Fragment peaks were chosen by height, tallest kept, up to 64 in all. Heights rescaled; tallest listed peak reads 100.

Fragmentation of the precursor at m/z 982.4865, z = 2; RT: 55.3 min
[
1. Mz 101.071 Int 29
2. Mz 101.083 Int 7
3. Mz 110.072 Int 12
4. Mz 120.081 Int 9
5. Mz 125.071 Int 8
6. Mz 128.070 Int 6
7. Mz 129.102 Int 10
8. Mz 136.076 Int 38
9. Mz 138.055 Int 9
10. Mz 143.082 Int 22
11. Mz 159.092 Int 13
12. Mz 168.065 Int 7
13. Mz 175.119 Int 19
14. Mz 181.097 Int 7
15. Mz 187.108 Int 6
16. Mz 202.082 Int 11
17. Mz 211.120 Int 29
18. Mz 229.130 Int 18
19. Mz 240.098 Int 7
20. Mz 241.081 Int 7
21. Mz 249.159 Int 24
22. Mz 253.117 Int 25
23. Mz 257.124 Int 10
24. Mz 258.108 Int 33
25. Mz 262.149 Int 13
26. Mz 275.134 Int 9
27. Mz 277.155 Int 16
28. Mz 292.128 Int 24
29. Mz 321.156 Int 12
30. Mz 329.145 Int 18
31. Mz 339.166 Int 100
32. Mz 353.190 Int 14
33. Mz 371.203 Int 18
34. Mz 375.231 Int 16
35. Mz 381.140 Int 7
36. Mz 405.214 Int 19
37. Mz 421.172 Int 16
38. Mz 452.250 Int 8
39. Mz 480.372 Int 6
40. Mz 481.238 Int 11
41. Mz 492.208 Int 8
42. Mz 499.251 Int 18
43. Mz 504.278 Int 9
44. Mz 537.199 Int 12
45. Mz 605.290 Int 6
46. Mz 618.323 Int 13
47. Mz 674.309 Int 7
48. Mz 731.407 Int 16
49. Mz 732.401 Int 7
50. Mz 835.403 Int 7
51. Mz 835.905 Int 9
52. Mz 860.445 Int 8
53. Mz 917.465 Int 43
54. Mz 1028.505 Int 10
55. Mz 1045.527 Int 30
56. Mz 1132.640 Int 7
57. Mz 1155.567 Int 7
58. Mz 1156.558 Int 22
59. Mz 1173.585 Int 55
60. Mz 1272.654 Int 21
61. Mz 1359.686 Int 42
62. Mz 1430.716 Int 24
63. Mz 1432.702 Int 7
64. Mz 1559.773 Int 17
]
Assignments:
* 175.119 = y1 +R
* 262.149 = y2 +S
* 375.231 = y3 +L
* 504.278 = y4 +E
* 618.323 = y5 +N
* 731.407 = y6 +L
* 860.445 = y7 +E
* 917.465 = y8 +G
* 1045.527 = y9 +Q
* 1173.585 = y10 +Q
* 1272.654 = y11 +V
* 1359.686 = y12 +S
* 1430.716 = y13 +A
* 1559.773 = y14 +E
* 277.155 = b2 +IY
* 405.214 = b3 +Q
* 605.290 = b5 +EA
* 1028.505 = y9-NH3
* 1155.567 = y10-H2O
* 1156.558 = y10-NH3
* 835.403 = y15-H2O++
* 835.905 = y15-NH3++
* 674.309 = b6-H2O
* 249.159 = a2
* 187.108 = internal SV
* 229.130 = internal QQ-CO
* 240.098 = internal QE-H2O
* 257.124 = internal QQ
* 258.108 = internal QE
* 292.128 = internal YQ
* 329.145 = internal QEA
* 421.172 = internal YQE
* 492.208 = internal YQEA
* 101.071 = imm. Q
* 136.076 = imm. Y
Leading candidate: IYQEASVQQGELNELSR
Confidence in the match: 99%
Mass error: -3.2 ppm | Intensity explained: 61% | Bond coverage: 15 of 16 | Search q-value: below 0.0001 | Protein's organism: Drosophila melanogaster | Neutral mass: 1962.958 Da

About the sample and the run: The sample originates from Drosophila melanogaster. Peptides were produced with trypsin as the protease. Tandem mass spectra were obtained on Q Exactive by means of HCD fragmentation.